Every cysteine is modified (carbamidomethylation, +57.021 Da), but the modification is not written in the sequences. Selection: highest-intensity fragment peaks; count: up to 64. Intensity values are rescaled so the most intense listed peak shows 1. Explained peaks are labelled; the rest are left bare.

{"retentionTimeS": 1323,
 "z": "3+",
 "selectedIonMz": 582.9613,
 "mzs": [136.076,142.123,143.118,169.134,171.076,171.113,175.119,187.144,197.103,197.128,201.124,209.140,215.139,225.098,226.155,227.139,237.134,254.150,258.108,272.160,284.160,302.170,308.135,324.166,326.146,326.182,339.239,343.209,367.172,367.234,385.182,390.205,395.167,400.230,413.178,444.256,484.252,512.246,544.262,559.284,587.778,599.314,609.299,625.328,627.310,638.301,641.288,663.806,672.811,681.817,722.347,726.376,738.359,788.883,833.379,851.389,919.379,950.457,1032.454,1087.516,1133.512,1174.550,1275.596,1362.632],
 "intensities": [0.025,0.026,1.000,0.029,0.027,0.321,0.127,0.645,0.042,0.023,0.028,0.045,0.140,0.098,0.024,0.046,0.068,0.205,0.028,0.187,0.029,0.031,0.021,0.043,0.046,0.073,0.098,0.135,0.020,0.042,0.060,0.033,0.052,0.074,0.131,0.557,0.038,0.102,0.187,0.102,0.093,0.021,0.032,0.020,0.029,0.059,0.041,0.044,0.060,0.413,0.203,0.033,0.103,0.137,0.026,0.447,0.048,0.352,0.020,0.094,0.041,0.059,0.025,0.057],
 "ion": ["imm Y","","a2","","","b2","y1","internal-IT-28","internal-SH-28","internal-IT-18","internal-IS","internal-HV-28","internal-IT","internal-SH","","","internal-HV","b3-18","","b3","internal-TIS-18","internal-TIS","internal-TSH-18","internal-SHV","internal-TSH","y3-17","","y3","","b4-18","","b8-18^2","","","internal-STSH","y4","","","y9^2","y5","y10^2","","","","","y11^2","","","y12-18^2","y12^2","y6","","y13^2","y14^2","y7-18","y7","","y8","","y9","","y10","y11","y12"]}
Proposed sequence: GITISTSHVEYDTPAR - very strong
Chemical formula: C75H119N21O27 | Theoretical neutral mass: 1745.8584 Da | Precursor mass error: +2.1 ppm | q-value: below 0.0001 | Protein match: Elongation factor Tu (tuf, B6ENS0) | Location: 60-75 | Protein's organism: Aliivibrio salmonicida | Observed mass: 1745.862 Da | Order taken from the database: G1-I2, P14-A15

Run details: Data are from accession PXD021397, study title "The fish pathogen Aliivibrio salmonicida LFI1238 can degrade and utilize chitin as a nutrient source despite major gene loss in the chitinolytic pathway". Sample source (organism): Aliivibrio salmonicida LFI1238. Sample details: strain: LFI1238; medium: minimal medium with 1% beta-chitin as sole carbon source; time: mid-exponential phase. Digestion of the proteins employed trypsin. Recorded with HCD fragmentation (instrument: Q Exactive).